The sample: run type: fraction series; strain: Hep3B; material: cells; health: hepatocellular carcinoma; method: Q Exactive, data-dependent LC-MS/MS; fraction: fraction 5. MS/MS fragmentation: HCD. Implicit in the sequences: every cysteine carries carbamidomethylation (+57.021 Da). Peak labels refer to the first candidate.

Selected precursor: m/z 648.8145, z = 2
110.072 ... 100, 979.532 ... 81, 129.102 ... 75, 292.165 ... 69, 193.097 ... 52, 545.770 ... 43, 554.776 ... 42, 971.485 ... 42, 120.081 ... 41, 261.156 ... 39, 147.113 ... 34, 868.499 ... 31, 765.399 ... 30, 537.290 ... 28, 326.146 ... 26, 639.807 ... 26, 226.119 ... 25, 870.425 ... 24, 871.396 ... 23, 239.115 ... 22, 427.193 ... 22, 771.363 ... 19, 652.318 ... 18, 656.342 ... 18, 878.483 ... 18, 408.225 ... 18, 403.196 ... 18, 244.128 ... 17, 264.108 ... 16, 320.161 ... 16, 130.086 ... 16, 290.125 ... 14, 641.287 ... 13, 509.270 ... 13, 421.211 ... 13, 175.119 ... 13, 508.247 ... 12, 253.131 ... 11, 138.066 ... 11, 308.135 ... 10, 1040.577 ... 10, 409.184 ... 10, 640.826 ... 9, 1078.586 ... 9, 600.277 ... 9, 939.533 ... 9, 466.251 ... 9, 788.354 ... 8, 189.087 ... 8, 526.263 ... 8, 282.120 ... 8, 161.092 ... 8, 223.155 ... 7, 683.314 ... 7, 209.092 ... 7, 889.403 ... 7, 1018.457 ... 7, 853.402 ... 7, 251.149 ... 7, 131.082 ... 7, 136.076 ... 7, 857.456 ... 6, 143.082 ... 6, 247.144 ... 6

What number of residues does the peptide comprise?
11 amino acid residues.

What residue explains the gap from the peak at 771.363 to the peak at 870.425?
The gap equals 99.062 and corresponds to valine (V), which has a residue mass of 99.068.

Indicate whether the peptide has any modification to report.
No, none to report.

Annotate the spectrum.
[(110.072, "Imm-H"), (120.081, "Imm-F"), (129.102, "y1-H2O+"), (130.086, "y1-NH3+"), (147.113, "y1+"), (161.092, "a2+"), (189.087, "b2+"), (239.115, "int TH"), (244.128, "y2-NH3+"), (261.156, "y2+"), (308.135, "b3-H2O+"), (320.161, "y5-NH3++"), (326.146, "b3+"), (408.225, "y3+"), (409.184, "b4-H2O+"), (427.193, "b4+"), (508.247, "b5-H2O+"), (509.270, "y4+"), (526.263, "b5+"), (545.770, "y9-H2O++"), (554.776, "y9++"), (639.807, "precursor-H2O++"), (641.287, "b6+"), (656.342, "y5+"), (771.363, "y6+"), (788.354, "b7+"), (853.402, "y7-NH3+"), (870.425, "y7+"), (871.396, "b8-H2O+"), (889.403, "b8+"), (971.485, "y8+"), (1018.457, "b9-H2O+")]

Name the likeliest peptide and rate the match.
STHTVDFTFNK, very strong, 99%

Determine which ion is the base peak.
The signal at m/z 110.072 is annotated Imm-H: the immonium ion of histidine.

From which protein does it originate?
Integrin beta-5 (ITGB5, P18084), residues 779 to 789.